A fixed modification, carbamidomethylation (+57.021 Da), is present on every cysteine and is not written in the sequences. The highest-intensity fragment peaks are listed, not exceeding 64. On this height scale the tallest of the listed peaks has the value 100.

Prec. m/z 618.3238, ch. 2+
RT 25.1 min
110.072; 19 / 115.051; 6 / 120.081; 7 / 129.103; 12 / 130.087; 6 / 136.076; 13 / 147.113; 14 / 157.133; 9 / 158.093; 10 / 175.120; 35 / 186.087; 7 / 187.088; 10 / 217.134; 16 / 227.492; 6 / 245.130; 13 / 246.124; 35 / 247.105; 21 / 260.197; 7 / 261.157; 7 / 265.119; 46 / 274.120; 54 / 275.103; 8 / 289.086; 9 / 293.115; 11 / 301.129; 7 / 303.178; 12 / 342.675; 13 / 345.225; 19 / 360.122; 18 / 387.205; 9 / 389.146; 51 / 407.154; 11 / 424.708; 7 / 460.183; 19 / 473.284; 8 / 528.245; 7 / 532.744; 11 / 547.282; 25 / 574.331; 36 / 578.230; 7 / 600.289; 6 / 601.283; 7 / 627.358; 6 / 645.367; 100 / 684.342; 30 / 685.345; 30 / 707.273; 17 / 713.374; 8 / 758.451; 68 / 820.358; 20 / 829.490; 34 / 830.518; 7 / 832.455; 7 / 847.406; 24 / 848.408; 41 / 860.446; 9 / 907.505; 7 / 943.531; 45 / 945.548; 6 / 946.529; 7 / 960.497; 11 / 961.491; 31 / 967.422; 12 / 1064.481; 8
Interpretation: EYNALATQGIR - 99%
Elemental formula: C53H86N16O18; Explained intensity: 45%; Cleavages seen: 8 of 10; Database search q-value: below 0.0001; Organism: Bos taurus; Order not shown by the fragments: E1-Y2, G9-I10
Annotation:
110.072; 19 <n/a> / 115.051; 6 <n/a> / 120.081; 7 <n/a> / 129.103; 12 <n/a> / 130.087; 6 <n/a> / 136.076; 13 <Y immonium> / 147.113; 14 <n/a> / 157.133; 9 <n/a> / 158.093; 10 <y_1-17> / 175.120; 35 <y_1> / 186.087; 7 <NA internal> / 187.088; 10 <n/a> / 217.134; 16 <n/a> / 227.492; 6 <n/a> / 245.130; 13 <n/a> / 246.124; 35 <n/a> / 247.105; 21 <n/a> / 260.197; 7 <n/a> / 261.157; 7 <n/a> / 265.119; 46 <a_2> / 274.120; 54 <n/a> / 275.103; 8 <b_2-18> / 289.086; 9 <n/a> / 293.115; 11 <b_2> / 301.129; 7 <n/a> / 303.178; 12 <n/a> / 342.675; 13 <n/a> / 345.225; 19 <y_3> / 360.122; 18 <n/a> / 387.205; 9 <n/a> / 389.146; 51 <b_3-18> / 407.154; 11 <b_3> / 424.708; 7 <n/a> / 460.183; 19 <b_4-18> / 473.284; 8 <y_4> / 528.245; 7 <n/a> / 532.744; 11 <n/a> / 547.282; 25 <n/a> / 574.331; 36 <y_5> / 578.230; 7 <n/a> / 600.289; 6 <n/a> / 601.283; 7 <n/a> / 627.358; 6 <y_6-18> / 645.367; 100 <y_6> / 684.342; 30 <n/a> / 685.345; 30 <n/a> / 707.273; 17 <n/a> / 713.374; 8 <n/a> / 758.451; 68 <y_7> / 820.358; 20 <n/a> / 829.490; 34 <y_8> / 830.518; 7 <n/a> / 832.455; 7 <n/a> / 847.406; 24 <n/a> / 848.408; 41 <n/a> / 860.446; 9 <n/a> / 907.505; 7 <n/a> / 943.531; 45 <y_9> / 945.548; 6 <n/a> / 946.529; 7 <n/a> / 960.497; 11 <n/a> / 961.491; 31 <n/a> / 967.422; 12 <n/a> / 1064.481; 8 <n/a>

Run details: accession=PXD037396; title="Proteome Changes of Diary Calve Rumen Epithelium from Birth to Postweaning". The sample material stems from Bos taurus. Sample details: strain: Holstein; material: rumen epithelium. The protein sample was treated with trypsin for digestion. Run on Q Exactive HF, fragmented with HCD.